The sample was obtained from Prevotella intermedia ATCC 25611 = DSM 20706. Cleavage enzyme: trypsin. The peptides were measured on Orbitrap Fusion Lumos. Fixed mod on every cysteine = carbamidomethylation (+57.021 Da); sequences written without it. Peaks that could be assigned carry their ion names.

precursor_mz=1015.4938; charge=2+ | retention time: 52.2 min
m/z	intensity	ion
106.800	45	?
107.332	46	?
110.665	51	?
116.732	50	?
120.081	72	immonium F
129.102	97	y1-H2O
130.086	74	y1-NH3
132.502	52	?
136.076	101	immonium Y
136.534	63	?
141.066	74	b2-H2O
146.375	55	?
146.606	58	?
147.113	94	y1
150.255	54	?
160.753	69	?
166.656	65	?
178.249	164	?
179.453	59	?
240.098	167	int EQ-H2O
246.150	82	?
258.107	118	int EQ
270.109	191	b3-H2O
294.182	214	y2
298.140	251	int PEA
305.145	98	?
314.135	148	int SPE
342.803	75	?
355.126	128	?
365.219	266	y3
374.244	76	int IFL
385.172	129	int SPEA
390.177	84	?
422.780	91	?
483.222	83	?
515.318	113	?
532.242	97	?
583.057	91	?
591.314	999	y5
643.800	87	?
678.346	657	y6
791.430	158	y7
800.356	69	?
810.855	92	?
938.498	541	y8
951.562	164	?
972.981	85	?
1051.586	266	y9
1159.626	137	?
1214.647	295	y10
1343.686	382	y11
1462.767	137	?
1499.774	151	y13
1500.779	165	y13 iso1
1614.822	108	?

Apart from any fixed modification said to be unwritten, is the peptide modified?
The answer is no.

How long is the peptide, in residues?
Residue count: 18.

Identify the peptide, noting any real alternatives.
GTEQDGVEYIFLSPEAFK, probability 99%

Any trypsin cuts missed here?
No, none.